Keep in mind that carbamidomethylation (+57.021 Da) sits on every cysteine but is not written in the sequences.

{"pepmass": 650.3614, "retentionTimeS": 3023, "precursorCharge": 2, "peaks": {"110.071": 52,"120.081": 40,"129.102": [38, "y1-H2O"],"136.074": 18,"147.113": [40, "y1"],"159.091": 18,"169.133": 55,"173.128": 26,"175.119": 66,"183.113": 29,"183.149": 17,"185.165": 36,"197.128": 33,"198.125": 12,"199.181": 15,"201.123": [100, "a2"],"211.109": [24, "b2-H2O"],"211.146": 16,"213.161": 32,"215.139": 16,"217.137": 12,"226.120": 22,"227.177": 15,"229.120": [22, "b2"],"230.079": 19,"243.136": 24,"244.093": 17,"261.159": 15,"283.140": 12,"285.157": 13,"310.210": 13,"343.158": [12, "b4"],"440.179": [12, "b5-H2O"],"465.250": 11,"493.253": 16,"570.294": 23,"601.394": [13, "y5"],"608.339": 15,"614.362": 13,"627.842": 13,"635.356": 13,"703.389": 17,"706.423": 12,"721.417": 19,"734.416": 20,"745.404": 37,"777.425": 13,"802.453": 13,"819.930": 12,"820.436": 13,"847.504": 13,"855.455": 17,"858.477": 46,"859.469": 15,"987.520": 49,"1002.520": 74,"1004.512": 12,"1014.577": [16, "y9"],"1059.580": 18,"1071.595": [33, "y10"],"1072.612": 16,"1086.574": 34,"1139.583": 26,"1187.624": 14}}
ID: EVGGDLQLELVK
Certainty: moderate

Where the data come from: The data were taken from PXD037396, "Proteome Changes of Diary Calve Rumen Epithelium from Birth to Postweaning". The sample was prepared from Bos taurus. Conditions of this sample: strain: Holstein; material: rumen epithelium. Proteins were cut into peptides with trypsin. Acquisition details: instrument Q Exactive HF, fragmentation HCD.